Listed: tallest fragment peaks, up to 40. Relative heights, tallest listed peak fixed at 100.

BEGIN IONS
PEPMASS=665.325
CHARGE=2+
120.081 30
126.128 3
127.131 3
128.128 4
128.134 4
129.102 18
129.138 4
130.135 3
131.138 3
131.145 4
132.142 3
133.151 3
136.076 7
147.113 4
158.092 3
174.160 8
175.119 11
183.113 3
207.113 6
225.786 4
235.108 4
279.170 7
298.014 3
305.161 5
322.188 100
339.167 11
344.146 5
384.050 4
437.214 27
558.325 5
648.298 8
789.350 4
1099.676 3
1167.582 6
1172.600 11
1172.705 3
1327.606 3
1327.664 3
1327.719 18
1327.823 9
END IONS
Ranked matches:
#1 QSNNKYAASSFL [0.50]
Observed mass: 1328.635 Da
Peaks accounted for:
m/z 279.170: y2
m/z 789.350: b7-NH3
m/z 120.081: Imm-F
m/z 136.076: Imm-Y

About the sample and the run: In terms of species, the sample is from Mus musculus. The sample: material: testis; genotype: wild type; time: adult; extract: immunoprecipitate. The digest was prepared with trypsin. Instrument used: Q Exactive. Multiply charged fragments may be listed at their singly charged m/z, since the data were charge-deconvoluted.